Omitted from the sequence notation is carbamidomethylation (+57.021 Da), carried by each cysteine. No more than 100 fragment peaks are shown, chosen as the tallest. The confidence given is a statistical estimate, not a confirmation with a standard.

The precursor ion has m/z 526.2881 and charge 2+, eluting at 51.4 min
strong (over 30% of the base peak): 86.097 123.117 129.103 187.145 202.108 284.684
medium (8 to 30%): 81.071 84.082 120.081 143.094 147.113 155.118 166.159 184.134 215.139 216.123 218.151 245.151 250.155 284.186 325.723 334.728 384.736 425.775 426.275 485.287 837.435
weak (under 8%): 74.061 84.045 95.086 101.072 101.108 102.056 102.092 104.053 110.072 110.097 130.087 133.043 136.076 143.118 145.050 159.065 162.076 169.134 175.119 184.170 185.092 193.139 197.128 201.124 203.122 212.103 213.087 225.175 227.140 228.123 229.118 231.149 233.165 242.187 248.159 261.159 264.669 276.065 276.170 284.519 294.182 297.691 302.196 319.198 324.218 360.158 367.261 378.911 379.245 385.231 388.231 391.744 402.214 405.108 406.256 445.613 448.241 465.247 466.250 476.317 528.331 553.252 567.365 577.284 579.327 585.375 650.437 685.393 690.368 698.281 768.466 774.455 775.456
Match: TIFLEEATK [99%]
Chemical formula: C48H78N10O16 | Monoisotopic mass: 1050.5597 Da | Mass error: +1.8 ppm | Intensity explained: 30% | Measured neutral mass: 1050.562 Da | Order not shown by the fragments: T1-I2
Ion assignments: a1 = 74.061 | imm(E-H2O) = 84.045 | imm(K-NH3) = 84.082 | imm(L/I) = 86.097 | imm(K) = 101.108 | imm(E) = 102.056 | imm(F) = 120.081 | y1-H2O = 129.103 | y1-NH3 = 130.087 | y1 = 147.113 | a2 = 187.145 | b2-H2O = 197.128 | b2 = 215.139 | y2 = 248.159 | y3 = 319.198 | y4 = 448.241 | y5 = 577.284 | y6 = 690.368 | y7 = 837.435

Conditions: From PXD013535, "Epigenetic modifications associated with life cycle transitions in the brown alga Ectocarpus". Sample from Ectocarpus siliculosus. Sample conditions: strain: Ec32; material: histones from isolated nuclei; extract: acid-extracted histones, SDS-PAGE gel band, protease digest. The protein sample was treated with trypsin for digestion. Peptides were fragmented with HCD and the spectra were recorded on Q Exactive HF-X.